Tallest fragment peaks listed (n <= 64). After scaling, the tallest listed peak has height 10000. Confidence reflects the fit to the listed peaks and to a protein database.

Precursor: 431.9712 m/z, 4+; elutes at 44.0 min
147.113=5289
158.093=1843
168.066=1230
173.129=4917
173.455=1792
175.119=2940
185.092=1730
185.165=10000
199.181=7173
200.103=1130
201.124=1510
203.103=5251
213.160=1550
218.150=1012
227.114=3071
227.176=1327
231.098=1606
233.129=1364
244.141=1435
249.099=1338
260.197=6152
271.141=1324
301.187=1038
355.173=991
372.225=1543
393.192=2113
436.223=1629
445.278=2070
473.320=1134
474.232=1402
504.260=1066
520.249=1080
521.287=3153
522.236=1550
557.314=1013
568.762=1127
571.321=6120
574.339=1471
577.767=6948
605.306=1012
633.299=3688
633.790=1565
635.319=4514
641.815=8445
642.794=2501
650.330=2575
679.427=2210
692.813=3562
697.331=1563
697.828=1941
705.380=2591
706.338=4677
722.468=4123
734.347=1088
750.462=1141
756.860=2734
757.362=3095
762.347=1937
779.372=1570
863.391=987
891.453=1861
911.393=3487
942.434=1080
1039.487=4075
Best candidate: LVTESRPYEESMRK
Confidence: 99%
Calculated monoisotopic mass: 1723.8563 Da
Precursor error: -0.4 ppm
Matched intensity: 36%
Source protein: ATP synthase gamma chain (atpG, Q8RGE1)
Taxon: Fusobacterium nucleatum
Precursor neutral mass: 1723.856 Da
Residues the ladder does not order: L1-V2, S5-R6, S11-R13
Peak assignments: y1+ (147.113) | y4+ (521.287) | y5+ (650.330) | y6+ (779.372) | y7+ (942.434) | y8+ (1039.487) | y8++ (520.249) | y10++ (641.815) | y11++ (706.338) | y12++ (756.860) | b2+ (213.160) | y4-NH3+ (504.260) | y5-NH3+ (633.299) | y6-NH3+ (762.347) | y11-H2O++ (697.331) | y11-NH3++ (697.828) | a2+ (185.165) | internal-TESR (474.232) | y12++ isotope (757.362)

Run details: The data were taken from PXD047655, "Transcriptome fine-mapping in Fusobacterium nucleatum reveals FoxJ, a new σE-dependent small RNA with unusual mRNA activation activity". Taxonomy: Fusobacterium nucleatum subsp. nucleatum ATCC 23726. Recorded for this sample: strain: ATCC 23726; material: cells; genome: NZ_CP028109.1. The digest was prepared with trypsin. Instrument: Orbitrap Fusion (fragmentation by HCD).